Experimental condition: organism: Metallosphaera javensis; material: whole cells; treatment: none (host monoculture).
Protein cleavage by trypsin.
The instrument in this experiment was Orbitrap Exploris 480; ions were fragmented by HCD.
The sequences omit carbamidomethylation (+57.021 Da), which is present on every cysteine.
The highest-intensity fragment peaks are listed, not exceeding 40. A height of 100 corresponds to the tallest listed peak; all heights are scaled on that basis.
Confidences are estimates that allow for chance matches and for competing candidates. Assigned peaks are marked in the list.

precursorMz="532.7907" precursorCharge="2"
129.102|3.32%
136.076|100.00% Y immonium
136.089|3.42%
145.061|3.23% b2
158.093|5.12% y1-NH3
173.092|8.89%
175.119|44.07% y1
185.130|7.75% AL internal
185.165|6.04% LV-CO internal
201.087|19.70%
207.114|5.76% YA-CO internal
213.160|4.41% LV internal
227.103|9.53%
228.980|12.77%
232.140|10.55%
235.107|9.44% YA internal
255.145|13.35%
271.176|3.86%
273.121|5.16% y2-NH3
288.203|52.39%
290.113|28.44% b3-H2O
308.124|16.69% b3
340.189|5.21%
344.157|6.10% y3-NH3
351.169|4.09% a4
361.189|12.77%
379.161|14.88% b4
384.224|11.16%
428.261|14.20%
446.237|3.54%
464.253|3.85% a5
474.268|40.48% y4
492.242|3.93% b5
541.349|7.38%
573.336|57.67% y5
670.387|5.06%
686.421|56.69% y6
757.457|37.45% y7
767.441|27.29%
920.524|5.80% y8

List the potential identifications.
  GSYALVIADR: 0.99